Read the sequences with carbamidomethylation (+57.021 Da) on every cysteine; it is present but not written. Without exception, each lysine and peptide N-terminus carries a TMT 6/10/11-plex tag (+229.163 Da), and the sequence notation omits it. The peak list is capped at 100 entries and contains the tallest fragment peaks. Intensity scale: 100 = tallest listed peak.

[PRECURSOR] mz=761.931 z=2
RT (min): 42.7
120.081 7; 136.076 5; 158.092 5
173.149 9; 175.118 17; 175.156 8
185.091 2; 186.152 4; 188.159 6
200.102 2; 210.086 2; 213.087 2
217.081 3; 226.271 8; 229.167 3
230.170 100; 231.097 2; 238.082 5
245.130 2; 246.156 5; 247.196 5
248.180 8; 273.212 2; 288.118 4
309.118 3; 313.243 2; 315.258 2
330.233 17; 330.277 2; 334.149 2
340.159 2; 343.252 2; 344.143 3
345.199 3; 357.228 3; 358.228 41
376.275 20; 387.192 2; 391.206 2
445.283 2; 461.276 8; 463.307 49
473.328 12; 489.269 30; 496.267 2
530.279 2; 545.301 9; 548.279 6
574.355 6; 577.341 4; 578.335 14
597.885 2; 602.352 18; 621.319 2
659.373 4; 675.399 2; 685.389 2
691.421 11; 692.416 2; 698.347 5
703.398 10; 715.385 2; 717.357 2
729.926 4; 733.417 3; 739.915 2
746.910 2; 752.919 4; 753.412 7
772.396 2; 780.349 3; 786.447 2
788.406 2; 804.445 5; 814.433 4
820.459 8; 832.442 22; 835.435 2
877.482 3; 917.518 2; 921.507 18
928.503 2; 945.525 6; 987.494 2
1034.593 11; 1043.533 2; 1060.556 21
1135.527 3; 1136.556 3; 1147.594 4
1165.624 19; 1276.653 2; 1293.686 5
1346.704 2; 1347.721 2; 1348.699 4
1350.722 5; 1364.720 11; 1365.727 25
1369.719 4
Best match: QMLTEIDSK (99%)
Calculated monoisotopic mass: 1521.8478 Da; Intensity explained: 62%; Bonds covered: 8 of 8; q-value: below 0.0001; From protein: Dystonin (DST, Q03001); Protein's organism: Homo sapiens; Residues the ladder does not order: none
Fragment ions: whole tag 230.170, y2 463.307, b1 358.228, b2 489.269, b5 832.442, b7 1060.556, y1 376.275, y8 1165.624, b3 602.352, y6 921.507, a1 330.233, y3 578.335, y7 1034.593, y4 691.421, b4 703.398, y5 820.459, a2 461.276, p-NH3 2+ 753.412, a3 574.355, b6 945.525, a5 804.445, p-H2O 2+ 752.919, b8 1147.594, b5-H2O 814.433, int TE 231.097, b4-H2O 685.389, int ML 245.130, b6-NH3 928.503, int TE-H2O 213.087, b7-NH3 1043.533

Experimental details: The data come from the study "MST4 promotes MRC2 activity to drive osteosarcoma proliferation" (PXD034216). In terms of species, the sample is from Homo sapiens. Cell pellets lysed in SDT buffer, FASP trypsin digestion, TMT 6-plex labelling, high-pH reverse-phase fractionation, nanoLC C18 separation, Orbitrap data-dependent top10 HCD acquisition in positive mode. Sample conditions: strain: SaOS-2; material: osteosarcoma cells; tmt mix: MST4 overexpression and empty vector control, three replicates each. The proteins underwent trypsin digestion. Fragmentation was carried out by HCD, with Orbitrap Fusion as the instrument.